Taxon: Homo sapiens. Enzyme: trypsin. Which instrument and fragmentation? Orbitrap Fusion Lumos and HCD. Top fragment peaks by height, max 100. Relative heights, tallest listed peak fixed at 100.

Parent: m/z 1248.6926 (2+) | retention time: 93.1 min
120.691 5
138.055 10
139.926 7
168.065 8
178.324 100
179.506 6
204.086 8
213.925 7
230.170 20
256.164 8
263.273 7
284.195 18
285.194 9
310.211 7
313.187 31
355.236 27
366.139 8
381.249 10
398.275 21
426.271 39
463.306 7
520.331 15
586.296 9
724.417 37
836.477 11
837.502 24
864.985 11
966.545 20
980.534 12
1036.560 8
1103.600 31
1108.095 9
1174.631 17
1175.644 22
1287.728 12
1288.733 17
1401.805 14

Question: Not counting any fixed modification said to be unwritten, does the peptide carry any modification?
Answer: Yes, record carbamidomethylation on C7 and a TMT 6/10/11-plex tag on K23.

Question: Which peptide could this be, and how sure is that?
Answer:
1. GLIAAIC[Carbamidomethyl]AGPTALLAHEIGFGSK[TMT6plex], 99%

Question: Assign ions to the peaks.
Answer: 426.271 (b5) | 724.417 (y5) | 1103.600 (y8) | 355.236 (b4) | 837.502 (y6) | 1175.644 (y9 13C) | 398.275 (a5) | 230.170 (cleaved tag) | 966.545 (y7) | 284.195 (b3) | 1288.733 (y10 13C) | 1174.631 (y9) | 520.331 (y3) | 1287.728 (y10) | 256.164 (internal IAA) | 463.306 (y2)

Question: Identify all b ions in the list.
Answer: b3, b4 and b5.

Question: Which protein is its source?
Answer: Parkinson disease protein 7 (PARK7, Q99497), residues 100 to 122.

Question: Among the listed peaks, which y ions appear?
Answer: y2, y3, y5, y6, y7, y8, y9 and y10.

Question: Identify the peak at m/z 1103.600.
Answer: At m/z 1103.600: y8, corresponding to the last 8 residues (HEIGFGSK), charge 1+.